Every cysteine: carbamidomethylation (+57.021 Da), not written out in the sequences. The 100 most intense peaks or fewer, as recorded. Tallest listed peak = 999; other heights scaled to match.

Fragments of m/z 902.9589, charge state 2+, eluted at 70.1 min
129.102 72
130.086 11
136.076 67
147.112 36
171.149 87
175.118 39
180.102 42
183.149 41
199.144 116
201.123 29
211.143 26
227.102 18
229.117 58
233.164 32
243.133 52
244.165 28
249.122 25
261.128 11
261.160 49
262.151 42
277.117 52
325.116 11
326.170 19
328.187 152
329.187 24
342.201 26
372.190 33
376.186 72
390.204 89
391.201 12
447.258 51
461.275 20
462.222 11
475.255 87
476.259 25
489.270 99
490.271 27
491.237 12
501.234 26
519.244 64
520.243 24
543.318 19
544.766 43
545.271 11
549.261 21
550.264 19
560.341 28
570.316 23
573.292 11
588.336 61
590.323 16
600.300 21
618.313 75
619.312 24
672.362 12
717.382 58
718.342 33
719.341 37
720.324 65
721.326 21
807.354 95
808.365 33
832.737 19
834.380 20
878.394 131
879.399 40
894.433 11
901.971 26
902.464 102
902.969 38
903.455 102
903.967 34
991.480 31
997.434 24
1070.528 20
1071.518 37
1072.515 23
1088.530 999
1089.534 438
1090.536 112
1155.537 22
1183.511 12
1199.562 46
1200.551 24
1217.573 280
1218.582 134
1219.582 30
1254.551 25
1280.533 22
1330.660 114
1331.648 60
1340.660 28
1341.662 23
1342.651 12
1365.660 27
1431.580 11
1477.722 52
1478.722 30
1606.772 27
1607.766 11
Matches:
  VVEFLEPIASGNSAESR (very strong)
PTMs: none
Calculated monoisotopic mass: 1803.9003 Da
Matched intensity: 77%
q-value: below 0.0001
Precursor neutral mass: 1803.903 Da
Labelled peaks:
171.15,a2
175.12,y1
183.15,int. PI-CO
199.14,b2
201.12,int. VE-CO
211.14,int. PI
227.10,int. EP
229.12,int. VE
233.16,int. FL-CO
243.13,int. LE
249.12,int. EF-CO
261.16,int. FL
262.15,y2
277.12,int. EF
328.19,b3
372.19,int. EFL-H2O
376.19,int. VEF
390.20,int. EFL
447.26,a4
462.22,y4
475.26,b4
476.26,b4+i
489.27,int. VEFL
490.27,int. VEFL+i
519.24,int. EFLE
520.24,int. EFLE+i
544.77,y11(2+)
545.27,y11(2+)+i
549.26,y5
560.34,a5
588.34,b5
717.38,b6
720.32,y7
721.33,y7+i
807.35,y8
808.37,y8+i
878.39,y9
879.40,y9+i
894.43,precursor-NH3(2+)
991.48,y10
1070.53,y11-H2O
1071.52,y11-NH3
1072.52,y11-NH3+i
1088.53,y11
1089.53,y11+i
1090.54,y11+2i
1199.56,y12-H2O
1200.55,y12-NH3
1217.57,y12
1218.58,y12+i
1219.58,y12+2i
1330.66,y13
1477.72,y14
1478.72,y14+i
1606.77,y15
1607.77,y15+i

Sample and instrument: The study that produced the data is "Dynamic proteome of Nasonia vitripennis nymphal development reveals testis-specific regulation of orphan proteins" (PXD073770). organism=Nasonia vitripennis. Protease for the digest: trypsin. MS/MS acquired on Q Exactive HF.